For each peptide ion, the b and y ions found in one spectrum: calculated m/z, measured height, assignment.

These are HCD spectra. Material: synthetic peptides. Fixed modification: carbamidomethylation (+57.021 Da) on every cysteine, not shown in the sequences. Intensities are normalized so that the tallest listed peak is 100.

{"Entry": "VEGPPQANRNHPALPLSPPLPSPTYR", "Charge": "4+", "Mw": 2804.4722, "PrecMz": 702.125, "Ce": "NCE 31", "moz": [175.119,229.118,268.645,286.140,338.182,360.687,383.193,417.229,439.230,465.756,494.592,514.282,526.943,536.283,557.798,564.637,593.648,600.797,608.304,623.315,625.999,649.323,658.350,684.842,720.367,728.396,741.384,789.910,833.452,846.452,889.968,930.504,938.495,987.021,1027.557,1043.563,1063.528,1114.589,1200.587,1368.677,1481.761], "rel": [3,8,6,1,1,32,1,1,1,3,2,82,2,21,1,1,3,5,1,9,9,2,1,13,100,3,41,2,8,9,31,22,1,1,2,5,1,1,6,1,2], "annotation": ["y1","b2","y4++","b3","y2","y6++","b4","y7++","y3","y8++","b14+++","y9++","b15+++","y4","y10++","b16+++","b17+++","b11++","b6","y5","b18+++","b12++","b19+++","b13++","y6","b21+++","b14++","b15++","y7","b16++","b17++","y8","b18++","b19++","y9","b20++","b10","y10","b11","b13","b14"]}

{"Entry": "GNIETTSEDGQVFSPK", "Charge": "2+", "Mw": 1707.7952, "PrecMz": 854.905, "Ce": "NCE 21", "moz": [147.113,172.072,244.166,285.156,331.198,414.198,478.266,515.246,577.334,597.786,616.294,648.309,703.326,705.393,712.831,762.414,769.373,832.368,877.441,947.395,1004.417,1006.484,1093.516,1132.475,1194.564,1231.544,1295.611,1378.612,1424.654,1465.644], "rel": [3,28,59,44,100,44,39,32,23,1,19,5,9,6,13,26,25,10,49,11,1,44,83,11,70,16,86,24,41,18], "annotation": ["y1","b2","y2","b3","y3","b4","y4","b5","y5","y11++","b6","y12++","b7","y6","y13++","y7","y14++","b8","y8","b9","b10","y9","y10","b11","y11","b12","y12","b13","y13","b14"]}

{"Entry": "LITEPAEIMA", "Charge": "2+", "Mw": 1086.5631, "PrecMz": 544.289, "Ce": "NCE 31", "moz": [221.095,227.175,328.223,334.180,457.266,554.318,625.356,631.312,754.398,867.482], "rel": [100,28,6,4,20,3,16,11,95,31], "annotation": ["y2","b2","b3","y3","b4","b5","b6","y6","b7","b8"]}